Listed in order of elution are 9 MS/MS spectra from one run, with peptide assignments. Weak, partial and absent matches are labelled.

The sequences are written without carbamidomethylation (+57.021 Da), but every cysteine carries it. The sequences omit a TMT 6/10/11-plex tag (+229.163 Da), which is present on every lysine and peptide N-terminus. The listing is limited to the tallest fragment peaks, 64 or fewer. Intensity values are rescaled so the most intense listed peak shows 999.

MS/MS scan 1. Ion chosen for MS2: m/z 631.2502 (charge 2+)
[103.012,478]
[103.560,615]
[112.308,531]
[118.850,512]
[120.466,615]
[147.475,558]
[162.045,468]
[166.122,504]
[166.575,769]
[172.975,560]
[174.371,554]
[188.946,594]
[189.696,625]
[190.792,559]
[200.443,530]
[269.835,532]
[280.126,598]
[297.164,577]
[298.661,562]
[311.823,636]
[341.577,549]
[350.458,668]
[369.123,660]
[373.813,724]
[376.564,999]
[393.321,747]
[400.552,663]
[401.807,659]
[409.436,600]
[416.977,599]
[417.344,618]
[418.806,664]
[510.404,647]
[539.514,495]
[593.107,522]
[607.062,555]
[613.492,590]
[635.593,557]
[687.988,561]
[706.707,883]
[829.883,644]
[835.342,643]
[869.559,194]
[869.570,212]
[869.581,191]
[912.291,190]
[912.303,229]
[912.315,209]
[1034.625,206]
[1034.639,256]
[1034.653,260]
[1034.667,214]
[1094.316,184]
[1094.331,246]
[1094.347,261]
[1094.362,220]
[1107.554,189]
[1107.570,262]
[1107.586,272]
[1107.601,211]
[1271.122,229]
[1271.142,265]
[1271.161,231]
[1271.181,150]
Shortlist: no peptide assigned

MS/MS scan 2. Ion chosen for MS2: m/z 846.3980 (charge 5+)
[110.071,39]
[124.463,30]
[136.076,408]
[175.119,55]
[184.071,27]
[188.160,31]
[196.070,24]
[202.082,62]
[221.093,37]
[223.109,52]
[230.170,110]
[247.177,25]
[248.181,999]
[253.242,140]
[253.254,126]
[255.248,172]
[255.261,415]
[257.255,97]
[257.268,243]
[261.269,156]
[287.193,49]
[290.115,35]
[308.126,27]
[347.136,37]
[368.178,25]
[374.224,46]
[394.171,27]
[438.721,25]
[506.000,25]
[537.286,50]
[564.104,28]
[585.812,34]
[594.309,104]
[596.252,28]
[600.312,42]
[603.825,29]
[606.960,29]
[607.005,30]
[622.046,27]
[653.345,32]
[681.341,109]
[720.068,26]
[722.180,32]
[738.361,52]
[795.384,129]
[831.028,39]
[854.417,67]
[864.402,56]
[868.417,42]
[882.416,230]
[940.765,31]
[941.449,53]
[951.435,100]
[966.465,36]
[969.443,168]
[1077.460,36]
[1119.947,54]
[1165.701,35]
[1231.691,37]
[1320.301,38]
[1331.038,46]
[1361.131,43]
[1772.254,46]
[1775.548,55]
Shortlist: none found

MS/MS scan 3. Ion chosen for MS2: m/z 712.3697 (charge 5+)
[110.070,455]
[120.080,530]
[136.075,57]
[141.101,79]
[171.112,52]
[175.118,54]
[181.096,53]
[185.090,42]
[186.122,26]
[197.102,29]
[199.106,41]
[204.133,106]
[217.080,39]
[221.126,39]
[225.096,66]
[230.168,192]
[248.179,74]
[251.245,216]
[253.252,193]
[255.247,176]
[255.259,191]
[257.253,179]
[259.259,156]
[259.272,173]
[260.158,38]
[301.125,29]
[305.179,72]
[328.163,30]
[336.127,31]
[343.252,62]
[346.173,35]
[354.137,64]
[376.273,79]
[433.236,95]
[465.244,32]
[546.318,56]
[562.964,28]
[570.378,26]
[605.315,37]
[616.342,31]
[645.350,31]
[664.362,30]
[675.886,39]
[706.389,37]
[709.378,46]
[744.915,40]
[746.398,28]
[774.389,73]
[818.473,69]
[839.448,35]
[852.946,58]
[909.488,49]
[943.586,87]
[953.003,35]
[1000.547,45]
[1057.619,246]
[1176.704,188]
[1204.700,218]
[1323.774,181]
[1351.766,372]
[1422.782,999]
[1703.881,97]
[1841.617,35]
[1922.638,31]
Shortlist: no confident match

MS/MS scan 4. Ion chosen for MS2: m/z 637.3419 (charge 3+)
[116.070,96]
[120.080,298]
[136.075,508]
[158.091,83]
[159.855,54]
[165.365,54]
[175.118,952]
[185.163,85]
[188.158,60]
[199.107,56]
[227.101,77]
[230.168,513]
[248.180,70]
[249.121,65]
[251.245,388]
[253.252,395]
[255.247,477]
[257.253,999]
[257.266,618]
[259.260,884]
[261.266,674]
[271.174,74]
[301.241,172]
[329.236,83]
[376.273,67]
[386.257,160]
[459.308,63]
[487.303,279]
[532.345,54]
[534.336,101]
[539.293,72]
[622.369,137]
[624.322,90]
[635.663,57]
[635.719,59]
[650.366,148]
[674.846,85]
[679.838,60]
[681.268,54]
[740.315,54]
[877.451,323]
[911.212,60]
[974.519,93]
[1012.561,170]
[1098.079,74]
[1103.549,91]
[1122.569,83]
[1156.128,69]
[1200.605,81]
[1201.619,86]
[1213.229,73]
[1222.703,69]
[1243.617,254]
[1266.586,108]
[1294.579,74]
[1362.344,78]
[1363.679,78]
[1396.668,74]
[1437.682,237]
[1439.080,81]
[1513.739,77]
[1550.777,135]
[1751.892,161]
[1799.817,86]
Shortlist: unassigned

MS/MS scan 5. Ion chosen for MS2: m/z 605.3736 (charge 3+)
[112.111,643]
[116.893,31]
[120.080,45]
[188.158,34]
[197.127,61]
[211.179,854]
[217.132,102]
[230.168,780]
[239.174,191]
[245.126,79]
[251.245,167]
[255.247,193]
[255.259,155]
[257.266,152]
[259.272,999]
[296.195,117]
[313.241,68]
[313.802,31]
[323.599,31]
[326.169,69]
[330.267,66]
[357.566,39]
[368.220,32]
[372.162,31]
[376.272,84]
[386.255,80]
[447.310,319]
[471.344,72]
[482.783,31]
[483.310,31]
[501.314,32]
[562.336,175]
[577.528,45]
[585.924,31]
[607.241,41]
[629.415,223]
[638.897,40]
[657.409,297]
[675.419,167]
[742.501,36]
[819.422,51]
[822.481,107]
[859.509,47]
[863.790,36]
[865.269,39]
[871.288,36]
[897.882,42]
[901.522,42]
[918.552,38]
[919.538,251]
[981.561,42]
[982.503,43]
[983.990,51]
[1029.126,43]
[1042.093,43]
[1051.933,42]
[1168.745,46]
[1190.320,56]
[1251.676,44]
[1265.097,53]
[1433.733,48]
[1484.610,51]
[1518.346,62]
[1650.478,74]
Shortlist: no reliable match

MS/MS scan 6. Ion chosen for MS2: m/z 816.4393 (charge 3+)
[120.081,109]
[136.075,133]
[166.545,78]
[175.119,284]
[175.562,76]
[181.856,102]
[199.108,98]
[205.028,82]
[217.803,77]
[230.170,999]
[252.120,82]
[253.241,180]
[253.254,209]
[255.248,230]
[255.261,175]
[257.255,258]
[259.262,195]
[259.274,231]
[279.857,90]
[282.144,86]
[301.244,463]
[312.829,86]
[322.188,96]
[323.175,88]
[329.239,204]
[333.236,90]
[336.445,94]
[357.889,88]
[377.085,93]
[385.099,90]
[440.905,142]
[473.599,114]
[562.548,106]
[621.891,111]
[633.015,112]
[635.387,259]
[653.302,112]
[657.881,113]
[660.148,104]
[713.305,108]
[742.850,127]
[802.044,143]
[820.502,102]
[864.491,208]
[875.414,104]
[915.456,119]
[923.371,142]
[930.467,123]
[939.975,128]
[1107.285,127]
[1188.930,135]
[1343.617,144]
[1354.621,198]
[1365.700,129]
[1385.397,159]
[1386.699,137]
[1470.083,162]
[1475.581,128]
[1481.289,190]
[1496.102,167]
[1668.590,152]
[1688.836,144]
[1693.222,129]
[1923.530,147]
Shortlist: not identified

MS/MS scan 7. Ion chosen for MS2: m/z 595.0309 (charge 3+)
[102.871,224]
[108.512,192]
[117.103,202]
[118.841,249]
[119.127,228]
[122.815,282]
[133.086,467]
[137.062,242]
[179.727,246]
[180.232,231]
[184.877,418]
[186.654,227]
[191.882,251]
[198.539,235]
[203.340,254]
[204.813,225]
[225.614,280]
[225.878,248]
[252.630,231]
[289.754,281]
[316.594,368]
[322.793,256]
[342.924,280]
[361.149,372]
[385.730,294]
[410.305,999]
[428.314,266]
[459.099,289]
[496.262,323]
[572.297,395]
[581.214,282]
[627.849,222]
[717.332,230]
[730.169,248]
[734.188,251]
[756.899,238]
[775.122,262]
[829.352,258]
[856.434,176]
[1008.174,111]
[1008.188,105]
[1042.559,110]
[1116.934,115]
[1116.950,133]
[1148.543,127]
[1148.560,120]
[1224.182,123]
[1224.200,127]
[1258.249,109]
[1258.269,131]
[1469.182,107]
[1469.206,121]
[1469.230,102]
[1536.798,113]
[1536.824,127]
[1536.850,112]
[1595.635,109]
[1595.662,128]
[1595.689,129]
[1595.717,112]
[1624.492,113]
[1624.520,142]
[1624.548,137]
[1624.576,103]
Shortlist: no peptide assigned

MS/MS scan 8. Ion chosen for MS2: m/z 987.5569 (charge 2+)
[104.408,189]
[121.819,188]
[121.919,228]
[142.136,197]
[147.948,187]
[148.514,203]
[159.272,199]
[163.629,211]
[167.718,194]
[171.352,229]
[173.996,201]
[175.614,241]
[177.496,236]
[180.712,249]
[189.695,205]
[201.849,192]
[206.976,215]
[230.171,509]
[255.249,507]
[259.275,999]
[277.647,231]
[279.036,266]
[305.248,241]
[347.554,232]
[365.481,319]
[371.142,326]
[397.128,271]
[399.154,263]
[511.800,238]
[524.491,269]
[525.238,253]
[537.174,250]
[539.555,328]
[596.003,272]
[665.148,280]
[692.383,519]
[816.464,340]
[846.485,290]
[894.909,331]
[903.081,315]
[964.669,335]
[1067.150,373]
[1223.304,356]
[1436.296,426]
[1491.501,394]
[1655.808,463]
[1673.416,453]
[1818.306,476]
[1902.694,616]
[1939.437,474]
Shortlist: unknown

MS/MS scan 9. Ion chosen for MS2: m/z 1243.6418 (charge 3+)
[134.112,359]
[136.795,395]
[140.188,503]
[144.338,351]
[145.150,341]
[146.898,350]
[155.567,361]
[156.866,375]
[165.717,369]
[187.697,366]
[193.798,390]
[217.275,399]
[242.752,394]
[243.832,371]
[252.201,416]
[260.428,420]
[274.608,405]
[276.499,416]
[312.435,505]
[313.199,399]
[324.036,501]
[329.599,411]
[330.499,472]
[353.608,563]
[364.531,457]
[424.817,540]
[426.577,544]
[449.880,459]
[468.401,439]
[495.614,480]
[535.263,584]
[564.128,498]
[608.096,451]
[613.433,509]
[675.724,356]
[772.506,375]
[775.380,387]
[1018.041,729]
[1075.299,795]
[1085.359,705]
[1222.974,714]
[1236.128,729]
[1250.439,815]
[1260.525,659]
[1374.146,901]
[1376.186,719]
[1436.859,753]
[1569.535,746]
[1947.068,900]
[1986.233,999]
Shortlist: no peptide assigned

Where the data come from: Sampled organism(s): Mytilus galloprovincialis. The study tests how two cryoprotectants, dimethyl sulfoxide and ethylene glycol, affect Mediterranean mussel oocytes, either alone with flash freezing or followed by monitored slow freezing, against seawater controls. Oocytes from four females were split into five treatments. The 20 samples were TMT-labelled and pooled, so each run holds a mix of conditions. Conditions of this sample: material: oocytes; multiplexed conditions: seawater control, DMSO 1.5 M, ethylene glycol 1.5 M, each cryoprotectant with flash freezing or monitored slow freezing; fraction: 7. The proteins underwent trypsin digestion. Mass spectrometer: LTQ Orbitrap Elite.